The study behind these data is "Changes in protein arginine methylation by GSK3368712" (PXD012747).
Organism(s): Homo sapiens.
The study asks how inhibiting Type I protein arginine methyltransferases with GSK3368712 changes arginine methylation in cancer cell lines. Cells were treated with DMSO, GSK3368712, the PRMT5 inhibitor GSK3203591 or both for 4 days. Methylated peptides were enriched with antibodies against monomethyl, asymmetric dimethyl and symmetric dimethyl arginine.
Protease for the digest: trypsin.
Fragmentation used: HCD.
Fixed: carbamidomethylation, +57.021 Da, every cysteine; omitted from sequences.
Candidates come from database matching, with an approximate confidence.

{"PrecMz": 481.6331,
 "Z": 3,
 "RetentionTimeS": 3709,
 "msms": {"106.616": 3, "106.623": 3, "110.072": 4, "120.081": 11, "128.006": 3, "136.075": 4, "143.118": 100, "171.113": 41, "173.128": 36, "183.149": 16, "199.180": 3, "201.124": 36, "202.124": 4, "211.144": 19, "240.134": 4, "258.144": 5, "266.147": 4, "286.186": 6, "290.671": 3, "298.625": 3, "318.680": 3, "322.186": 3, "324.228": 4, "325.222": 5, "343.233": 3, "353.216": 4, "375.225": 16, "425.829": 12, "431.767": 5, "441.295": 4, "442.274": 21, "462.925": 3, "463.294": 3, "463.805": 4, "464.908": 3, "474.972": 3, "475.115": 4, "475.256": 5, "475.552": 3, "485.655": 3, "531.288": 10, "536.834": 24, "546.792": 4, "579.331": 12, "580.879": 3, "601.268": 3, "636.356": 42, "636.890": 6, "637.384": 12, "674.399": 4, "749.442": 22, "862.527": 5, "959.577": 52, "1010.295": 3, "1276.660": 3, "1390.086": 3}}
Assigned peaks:
| m/z | ion |
|---|---|
| 286.186 | y2 +PR(+14.02) |
| 442.274 | y4 +GV |
| 579.331 | y5 +H |
| 636.356 | y6 +G |
| 318.680 | y6(2+) |
| 749.442 | y7 +L |
| 375.225 | y7(2+) |
| 862.527 | y8 +L |
| 431.767 | y8(2+) |
| 959.577 | y9 +P |
| 536.834 | y10(2+) +L |
| 636.890 | y12(2+) +SI |
| 171.113 | b2 +AV |
| 258.144 | b3 +S |
| 240.134 | b3-H2O |
| 353.216 | b4-H2O |
| 143.118 | a2 |
| 173.128 | int. SI-CO |
| 183.149 | int. LP-CO |
| 201.124 | int. SI |
| 211.144 | int. LP |
| 324.228 | int. ILP |
| 110.072 | imm(H) |
Peptide candidates:
  AVSILPLLGHGVPR(+14.02)	99%
Modifications: methylation on R14
Chemical formula: C67H115N19O16
Monoisotopic mass: 1441.8769 Da
Error: +0.4 ppm
Explained intensity: 77%
Cleavages seen: 10 of 13
Protein: WW domain-binding protein 11 (WBP11, Q9Y2W2)
Protein positions: 179-192
Observed mass: 1441.877 Da